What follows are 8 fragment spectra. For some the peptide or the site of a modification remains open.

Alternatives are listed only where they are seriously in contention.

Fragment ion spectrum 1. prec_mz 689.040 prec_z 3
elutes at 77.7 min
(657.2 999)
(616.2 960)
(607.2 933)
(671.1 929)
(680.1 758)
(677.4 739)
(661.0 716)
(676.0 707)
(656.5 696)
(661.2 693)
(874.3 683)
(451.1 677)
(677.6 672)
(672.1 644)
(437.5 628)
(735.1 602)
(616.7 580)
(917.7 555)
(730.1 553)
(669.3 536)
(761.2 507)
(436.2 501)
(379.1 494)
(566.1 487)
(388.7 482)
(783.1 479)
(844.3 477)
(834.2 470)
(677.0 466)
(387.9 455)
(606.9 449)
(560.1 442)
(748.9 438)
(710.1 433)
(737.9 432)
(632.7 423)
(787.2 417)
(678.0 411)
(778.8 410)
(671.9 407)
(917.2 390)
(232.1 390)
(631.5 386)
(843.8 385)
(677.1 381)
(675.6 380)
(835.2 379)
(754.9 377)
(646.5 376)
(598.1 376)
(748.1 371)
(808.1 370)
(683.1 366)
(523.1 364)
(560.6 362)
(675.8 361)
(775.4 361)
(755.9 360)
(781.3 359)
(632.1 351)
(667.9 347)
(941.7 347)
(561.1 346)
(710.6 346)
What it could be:
1) [TMTpro]-MPK[Glutaryl]VQQTVQDLFGR - strong
Fragment matches: 232.1 -> y2 | 379.1 -> y3 | 436.2 -> b1 | 607.2 -> y5 | 616.2 -> b7++ | 683.1 -> parent-H2O+++ | 735.1 -> y6 | 775.4 -> b3 | 843.8 -> b11++ | 874.3 -> b4

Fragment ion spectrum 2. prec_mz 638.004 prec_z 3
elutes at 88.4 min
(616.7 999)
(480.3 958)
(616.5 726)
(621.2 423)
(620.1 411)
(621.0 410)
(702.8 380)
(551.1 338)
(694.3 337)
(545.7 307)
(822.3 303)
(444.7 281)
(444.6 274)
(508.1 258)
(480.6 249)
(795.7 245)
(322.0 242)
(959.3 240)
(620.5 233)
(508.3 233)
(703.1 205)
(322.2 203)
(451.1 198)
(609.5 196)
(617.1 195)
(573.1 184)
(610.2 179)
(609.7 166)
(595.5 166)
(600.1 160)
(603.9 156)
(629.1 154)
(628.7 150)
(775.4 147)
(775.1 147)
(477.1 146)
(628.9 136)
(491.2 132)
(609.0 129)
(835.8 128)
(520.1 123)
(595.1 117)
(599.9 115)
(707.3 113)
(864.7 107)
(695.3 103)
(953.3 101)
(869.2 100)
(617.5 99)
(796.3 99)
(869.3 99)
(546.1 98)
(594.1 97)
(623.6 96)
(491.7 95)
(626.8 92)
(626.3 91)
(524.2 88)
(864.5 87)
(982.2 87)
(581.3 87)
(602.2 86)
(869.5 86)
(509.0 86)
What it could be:
1) [TMTpro]-ELLDLAMQN[Deamidated]AWFR - very weak
Fragment matches: 322.0 -> y2 | 477.1 -> y7++ | 480.3 -> b6++ | 491.2 -> y3-NH3 | 508.1 -> y3 | 545.7 -> b7++ | 609.7 -> b8++ | 626.8 -> y10++ | 694.3 -> y5 | 695.3 -> y5 isotope | 702.8 -> b10++ | 775.4 -> b4 | 822.3 -> y6 | 869.3 -> b12++ | 953.3 -> y7

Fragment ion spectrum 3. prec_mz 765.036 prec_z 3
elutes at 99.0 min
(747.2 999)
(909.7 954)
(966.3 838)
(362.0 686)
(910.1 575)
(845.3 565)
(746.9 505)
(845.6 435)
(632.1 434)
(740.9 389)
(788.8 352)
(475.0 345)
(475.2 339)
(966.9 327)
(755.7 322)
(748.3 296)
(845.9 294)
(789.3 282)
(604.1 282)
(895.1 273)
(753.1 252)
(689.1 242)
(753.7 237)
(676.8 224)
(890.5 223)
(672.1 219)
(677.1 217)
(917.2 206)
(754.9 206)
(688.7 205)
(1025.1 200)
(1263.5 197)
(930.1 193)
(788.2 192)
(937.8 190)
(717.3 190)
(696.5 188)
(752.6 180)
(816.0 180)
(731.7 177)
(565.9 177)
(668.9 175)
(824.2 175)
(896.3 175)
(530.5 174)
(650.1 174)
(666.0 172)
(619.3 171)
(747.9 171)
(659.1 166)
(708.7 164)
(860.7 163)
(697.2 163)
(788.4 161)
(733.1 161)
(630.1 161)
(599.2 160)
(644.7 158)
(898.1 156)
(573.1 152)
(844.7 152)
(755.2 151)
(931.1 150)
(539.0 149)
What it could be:
1) [TMTpro]-EYFGEFGEIEAIELPMD - strong
Fragment matches: 362.0 -> y3 | 475.0 -> y4 | 604.1 -> y5 | 632.1 -> b8++ | 689.1 -> b9++ | 717.3 -> y6 | 788.2 -> y7 | 788.8 -> b11++ | 845.3 -> b12++ | 909.7 -> b13++ | 917.2 -> y8 | 966.3 -> b14++ | 1263.5 -> b8

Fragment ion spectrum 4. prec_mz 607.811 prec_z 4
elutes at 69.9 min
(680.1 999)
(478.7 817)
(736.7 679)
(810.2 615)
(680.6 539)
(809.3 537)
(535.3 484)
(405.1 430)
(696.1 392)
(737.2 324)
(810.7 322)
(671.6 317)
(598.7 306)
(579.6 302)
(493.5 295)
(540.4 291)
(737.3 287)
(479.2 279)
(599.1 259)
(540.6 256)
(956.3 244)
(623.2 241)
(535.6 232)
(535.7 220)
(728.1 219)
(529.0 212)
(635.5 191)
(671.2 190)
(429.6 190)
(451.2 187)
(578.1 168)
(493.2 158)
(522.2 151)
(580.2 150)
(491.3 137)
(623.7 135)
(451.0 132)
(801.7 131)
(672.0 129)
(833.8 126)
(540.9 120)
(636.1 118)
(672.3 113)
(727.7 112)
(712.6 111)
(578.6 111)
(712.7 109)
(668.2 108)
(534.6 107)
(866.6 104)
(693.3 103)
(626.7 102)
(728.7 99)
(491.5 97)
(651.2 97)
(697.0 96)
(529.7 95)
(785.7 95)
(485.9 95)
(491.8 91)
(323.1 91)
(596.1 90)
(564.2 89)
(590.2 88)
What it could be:
1) [TMTpro]-YVELFLNSTAGAS[Dehydrated]GGAYEHR - very weak
2) [TMTpro]-YVELFLNSTAGASGGAYE[Dehydrated]HR - very weak
The fragments leave the site open.
Fragment matches (top candidate): 493.5 -> y10++ | 529.0 -> y11++ | 579.6 -> y12++ | 623.2 -> y13++ | 668.2 -> a3 | 680.1 -> y14++ | 696.1 -> b3 | 697.0 -> b3 isotope | 736.7 -> y15++ | 785.7 -> b12++ | 809.3 -> b4 | 810.2 -> y16++ | 956.3 -> b5

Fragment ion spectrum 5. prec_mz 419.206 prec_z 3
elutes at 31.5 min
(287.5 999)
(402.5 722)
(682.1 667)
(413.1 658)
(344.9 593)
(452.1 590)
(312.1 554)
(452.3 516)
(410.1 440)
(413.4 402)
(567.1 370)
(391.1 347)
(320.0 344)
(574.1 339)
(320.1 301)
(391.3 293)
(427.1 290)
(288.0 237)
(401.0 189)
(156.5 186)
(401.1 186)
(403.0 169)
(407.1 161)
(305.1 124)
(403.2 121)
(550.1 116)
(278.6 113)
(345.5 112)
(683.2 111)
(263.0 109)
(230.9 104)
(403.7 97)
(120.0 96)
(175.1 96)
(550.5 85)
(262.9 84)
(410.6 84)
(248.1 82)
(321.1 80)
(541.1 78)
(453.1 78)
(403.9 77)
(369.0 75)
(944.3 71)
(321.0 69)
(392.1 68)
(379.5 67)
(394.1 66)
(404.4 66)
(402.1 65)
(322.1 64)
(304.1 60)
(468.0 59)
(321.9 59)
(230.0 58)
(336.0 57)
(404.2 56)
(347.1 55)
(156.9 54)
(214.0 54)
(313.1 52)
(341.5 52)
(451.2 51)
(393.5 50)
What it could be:
1) [TMTpro]-FN[Deamidated]DFDHR - very strong
Fragment matches: 120.0 -> immonium F | 156.5 -> y2++ | 175.1 -> y1 | 214.0 -> y3++ | 278.6 -> y4-H2O++ | 287.5 -> y4++ | 312.1 -> y2 | 344.9 -> y5++ | 402.5 -> y6++ | 413.1 -> parent-H2O+++ | 427.1 -> y3 | 452.1 -> b1 | 541.1 -> b6++ | 550.1 -> b2-NH3 | 567.1 -> b2 | 574.1 -> y4 | 682.1 -> b3 | 683.2 -> b3 isotope | 944.3 -> b5

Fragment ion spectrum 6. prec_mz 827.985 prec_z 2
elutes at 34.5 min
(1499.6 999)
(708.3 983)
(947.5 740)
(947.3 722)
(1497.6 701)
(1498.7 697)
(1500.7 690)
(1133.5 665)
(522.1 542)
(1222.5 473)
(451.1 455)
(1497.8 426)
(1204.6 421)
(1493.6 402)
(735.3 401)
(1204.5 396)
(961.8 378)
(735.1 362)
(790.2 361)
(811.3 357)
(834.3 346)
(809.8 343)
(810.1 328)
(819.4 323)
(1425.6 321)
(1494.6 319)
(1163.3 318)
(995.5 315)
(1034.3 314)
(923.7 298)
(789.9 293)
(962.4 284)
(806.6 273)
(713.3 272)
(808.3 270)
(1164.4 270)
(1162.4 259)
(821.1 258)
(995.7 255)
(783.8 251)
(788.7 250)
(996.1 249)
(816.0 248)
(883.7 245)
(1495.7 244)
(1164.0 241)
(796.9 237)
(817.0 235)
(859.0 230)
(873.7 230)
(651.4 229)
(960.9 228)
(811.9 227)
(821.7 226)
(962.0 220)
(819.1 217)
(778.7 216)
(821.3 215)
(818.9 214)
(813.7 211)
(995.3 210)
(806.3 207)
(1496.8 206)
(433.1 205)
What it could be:
1) [TMTpro]-QSTNVLGEAK[TMTpro] - very strong
Fragment matches: 433.1 -> b1 | 451.1 -> y1 | 522.1 -> y2 | 651.4 -> y3 | 708.3 -> y4 | 735.3 -> b4 | 819.1 -> parent-H2O++ | 821.3 -> y5 | 834.3 -> b5 | 947.5 -> b6 | 1034.3 -> y7 | 1133.5 -> b8 | 1204.6 -> b9 | 1222.5 -> y9

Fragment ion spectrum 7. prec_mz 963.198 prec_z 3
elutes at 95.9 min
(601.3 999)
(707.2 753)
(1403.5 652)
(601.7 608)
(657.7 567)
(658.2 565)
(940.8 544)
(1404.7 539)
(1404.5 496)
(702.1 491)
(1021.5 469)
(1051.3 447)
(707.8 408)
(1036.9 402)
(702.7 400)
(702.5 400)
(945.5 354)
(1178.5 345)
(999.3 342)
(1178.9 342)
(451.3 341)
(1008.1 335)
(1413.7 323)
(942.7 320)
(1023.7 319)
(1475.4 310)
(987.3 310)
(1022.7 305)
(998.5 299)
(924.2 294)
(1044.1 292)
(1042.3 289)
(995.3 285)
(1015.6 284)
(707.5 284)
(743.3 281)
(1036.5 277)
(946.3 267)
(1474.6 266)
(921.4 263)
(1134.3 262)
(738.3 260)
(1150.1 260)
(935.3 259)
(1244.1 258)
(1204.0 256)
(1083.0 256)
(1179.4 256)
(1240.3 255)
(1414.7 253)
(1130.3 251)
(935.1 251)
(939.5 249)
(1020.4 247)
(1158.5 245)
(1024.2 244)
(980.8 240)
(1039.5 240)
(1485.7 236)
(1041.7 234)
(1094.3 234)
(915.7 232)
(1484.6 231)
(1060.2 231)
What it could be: no confident match

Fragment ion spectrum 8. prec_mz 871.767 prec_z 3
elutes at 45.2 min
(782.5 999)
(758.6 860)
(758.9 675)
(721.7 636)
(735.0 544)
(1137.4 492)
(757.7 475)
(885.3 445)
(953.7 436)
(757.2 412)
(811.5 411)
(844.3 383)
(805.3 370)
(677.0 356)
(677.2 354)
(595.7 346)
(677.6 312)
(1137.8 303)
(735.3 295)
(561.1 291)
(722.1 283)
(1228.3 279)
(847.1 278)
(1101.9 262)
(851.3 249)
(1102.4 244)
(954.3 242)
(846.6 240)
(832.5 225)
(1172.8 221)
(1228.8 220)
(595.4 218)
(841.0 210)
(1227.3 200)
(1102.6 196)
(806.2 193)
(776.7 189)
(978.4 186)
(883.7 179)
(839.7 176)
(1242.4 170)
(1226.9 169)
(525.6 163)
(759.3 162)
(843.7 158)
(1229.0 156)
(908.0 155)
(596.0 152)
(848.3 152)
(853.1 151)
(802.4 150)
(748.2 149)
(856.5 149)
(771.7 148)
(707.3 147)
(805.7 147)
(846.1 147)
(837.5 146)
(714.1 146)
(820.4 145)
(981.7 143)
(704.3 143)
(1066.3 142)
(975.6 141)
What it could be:
1) [TMTpro]-TQSSASLAASYAAQQHPQAAASY - moderate
Fragment matches: 677.6 -> b11-H2O++ | 707.3 -> y7 | 721.7 -> b12++ | 757.7 -> b13++ | 782.5 -> y15++ | 844.3 -> y8 | 885.3 -> b15++ | 953.7 -> y19++ | 954.3 -> b16++ | 1102.4 -> b19++ | 1137.4 -> b20++ | 1242.4 -> y12

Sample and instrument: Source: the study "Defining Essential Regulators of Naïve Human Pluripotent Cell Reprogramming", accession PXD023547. Taxonomy: Homo sapiens. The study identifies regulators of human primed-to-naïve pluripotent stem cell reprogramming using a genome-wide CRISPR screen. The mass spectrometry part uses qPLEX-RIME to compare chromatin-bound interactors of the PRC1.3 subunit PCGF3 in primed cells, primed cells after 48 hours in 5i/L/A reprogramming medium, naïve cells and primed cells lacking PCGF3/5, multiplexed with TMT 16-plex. Protein cleavage by trypsin. Setup: Orbitrap Fusion Lumos, CID. Expect fragment mass errors of up to 0.5 m/z.